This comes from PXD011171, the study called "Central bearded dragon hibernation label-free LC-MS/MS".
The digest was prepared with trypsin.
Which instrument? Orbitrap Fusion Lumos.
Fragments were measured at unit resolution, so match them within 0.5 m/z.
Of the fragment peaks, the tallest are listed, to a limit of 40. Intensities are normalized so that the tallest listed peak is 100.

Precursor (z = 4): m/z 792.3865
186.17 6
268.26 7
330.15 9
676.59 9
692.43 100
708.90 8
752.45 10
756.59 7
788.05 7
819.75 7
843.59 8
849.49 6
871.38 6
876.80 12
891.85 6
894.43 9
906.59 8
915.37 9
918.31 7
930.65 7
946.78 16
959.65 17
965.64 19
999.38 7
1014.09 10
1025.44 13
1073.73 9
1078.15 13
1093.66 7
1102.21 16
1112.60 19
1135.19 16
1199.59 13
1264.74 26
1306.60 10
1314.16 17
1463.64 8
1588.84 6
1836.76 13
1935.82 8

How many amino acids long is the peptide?
Residues: 28.

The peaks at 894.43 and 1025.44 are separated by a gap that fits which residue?
That is a gap of 131.01, so it matches methionine (M) (residue mass 131.04).

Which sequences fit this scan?
1) SGKGPIVMELQTYRYHGHSMSDPGISYR (high, 99%)

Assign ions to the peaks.
692.43: y6, 894.43: y8, 1025.44: y9, 1306.60: y12, 1014.09: y17(2+), 676.59: y17(3+), 1078.15: y18(2+), 1264.74: y21(2+), 843.59: y21(3+), 1314.16: y22(2+), 876.80: y22(3+), 946.78: y24(3+), 965.64: y25(3+), 330.15: b4, 959.65: b17(2+), 1588.84: y14-H2O, 752.45: b8-H2O, 1112.60: y10 or a11

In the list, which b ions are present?
b4 and b17.